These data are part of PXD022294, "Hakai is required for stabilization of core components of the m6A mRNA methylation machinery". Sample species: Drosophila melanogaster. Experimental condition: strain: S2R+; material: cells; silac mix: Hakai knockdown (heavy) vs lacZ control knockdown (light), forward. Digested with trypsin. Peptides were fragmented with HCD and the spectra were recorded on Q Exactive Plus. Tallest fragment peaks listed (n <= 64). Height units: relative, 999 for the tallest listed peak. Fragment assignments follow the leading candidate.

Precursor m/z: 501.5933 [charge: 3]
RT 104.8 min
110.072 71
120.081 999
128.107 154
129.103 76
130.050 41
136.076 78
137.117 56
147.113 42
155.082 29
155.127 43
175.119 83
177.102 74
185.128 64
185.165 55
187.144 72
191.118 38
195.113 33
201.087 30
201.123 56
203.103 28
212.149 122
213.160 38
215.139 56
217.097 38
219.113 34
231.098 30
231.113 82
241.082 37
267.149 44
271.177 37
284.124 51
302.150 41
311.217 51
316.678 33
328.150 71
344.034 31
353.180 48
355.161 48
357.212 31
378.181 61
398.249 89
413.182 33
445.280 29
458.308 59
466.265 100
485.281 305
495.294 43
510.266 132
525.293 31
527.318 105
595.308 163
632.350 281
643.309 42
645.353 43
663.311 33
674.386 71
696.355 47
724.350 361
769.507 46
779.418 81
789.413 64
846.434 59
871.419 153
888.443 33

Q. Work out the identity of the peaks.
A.
| m/z | ion |
|---|---|
| 155.13 | y1 +K(+8.01) |
| 212.15 | y2 +G |
| 311.22 | y3 +V |
| 398.25 | y4 +S |
| 485.28 | y5 +S |
| 632.35 | y6 +F |
| 316.68 | y6^2+ |
| 779.42 | y7 +F |
| 353.18 | b3 +AR(+10.01)D |
| 466.27 | b4 +L |
| 595.31 | b5 +E |
| 724.35 | b6 +E |
| 871.42 | b7 +F |
| 137.12 | y1-H2O |
| 696.36 | a6 |
| 120.08 | Imm-F |

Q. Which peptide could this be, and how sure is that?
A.
#1 AR(+10.01)DLEEFFSSVGK(+8.01) - 99%

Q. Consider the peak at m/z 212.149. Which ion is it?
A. m/z 212.149, ion y2, the last 2 residues (GK), charge 1+.

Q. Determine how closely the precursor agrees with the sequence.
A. Theoretical m/z = 501.5917, thus error = +3.3 ppm.

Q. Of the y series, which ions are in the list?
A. y1, y2, y3, y4, y5, y6 and y7.

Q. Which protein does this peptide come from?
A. Caper, isoform A (Caper, Q9VM49), residues 250 to 262.